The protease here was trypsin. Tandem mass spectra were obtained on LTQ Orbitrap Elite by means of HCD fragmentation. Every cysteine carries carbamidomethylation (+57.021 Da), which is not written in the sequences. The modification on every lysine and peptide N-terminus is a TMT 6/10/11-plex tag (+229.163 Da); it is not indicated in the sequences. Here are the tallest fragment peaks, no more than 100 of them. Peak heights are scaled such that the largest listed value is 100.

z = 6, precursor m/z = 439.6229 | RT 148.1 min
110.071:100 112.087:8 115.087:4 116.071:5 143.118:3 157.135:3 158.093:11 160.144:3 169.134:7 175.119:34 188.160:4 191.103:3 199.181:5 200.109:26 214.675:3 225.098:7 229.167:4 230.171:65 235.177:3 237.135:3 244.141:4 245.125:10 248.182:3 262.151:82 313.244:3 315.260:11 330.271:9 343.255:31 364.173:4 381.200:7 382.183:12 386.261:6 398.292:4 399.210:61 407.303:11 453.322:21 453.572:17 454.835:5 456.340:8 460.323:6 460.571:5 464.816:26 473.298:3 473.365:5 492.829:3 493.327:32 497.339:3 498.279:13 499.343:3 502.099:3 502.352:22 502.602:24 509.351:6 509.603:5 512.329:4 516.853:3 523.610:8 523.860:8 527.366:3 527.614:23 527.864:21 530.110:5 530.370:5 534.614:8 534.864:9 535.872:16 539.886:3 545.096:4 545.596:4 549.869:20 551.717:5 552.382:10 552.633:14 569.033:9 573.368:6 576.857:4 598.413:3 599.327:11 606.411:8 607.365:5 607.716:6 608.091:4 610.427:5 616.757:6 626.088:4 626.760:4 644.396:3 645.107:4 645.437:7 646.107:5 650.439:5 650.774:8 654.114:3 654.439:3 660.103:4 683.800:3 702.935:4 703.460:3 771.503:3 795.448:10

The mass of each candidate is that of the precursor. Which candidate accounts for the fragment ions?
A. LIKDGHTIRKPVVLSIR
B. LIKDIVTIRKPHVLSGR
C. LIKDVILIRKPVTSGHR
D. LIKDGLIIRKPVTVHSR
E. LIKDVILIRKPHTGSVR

D, peptide LIKDGLIIRKPVTVHSR. Series b and y, matched ions: 8 for A, 7 for B, 7 for C, 17 for D and 7 for E.

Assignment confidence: high
Ion assignments: 175.119 is y1+; 262.151 is y2+; 399.210 is y3+; 200.109 is y3++; 498.279 is y4+; 599.327 is y5+; 795.448 is y7+; 576.857 is y8++; 512.329 is y11+++; 569.033 is y13+++; 343.255 is b1+; 456.340 is b2+; 407.303 is b3++; 464.816 is b4++; 493.327 is b5++; 549.869 is b6++; 606.411 is b7++; 158.093 is y1-NH3+; 244.141 is y2-H2O+; 245.125 is y2-NH3+; 381.200 is y3-H2O+; 382.183 is y3-NH3+; 191.103 is y3-H2O++; 702.935 is y10-NH3++; 654.439 is b8-NH3++; 315.260 is a1+; 225.098 is internal HS; 237.135 is internal VH; 110.071 is imm. H; 112.087 is imm. R-NH3; 230.171 is intact tag